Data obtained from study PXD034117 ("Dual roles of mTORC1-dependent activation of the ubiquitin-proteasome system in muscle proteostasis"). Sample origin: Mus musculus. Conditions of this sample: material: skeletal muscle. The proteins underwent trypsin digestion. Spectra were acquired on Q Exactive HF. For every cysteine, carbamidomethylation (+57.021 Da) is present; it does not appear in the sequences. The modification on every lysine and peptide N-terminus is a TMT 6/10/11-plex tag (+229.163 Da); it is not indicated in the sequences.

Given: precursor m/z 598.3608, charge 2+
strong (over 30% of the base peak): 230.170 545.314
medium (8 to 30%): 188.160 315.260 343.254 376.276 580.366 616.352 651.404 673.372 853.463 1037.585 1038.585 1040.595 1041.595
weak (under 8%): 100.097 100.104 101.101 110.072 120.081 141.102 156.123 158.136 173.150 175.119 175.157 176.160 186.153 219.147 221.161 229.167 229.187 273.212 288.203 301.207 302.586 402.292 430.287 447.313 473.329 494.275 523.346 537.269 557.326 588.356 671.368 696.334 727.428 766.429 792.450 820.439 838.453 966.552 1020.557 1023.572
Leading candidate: LSDAGFK
Estimated probability: 99%
PTMs: only the fixed ones; Chemical formula: C49[13C]8H92N10[15N]2O15; Error: +4.7 ppm; Cleavages seen: 6 of 6; Source protein: Fibronectin (Fn1, P11276); Position in protein: 2314-2320; Protein's organism: Mus musculus
Peak labels: 120.081 -> F immonium, 230.170 -> intact tag, 315.260 -> a1, 343.254 -> b1, 376.276 -> y1, 402.292 -> a2, 430.287 -> b2, 523.346 -> y2, 545.314 -> b3, 580.366 -> y3, 588.356 -> a4, 616.352 -> b4, 651.404 -> y4, 673.372 -> b5, 766.429 -> y5, 792.450 -> a6, 820.439 -> b6, 853.463 -> y6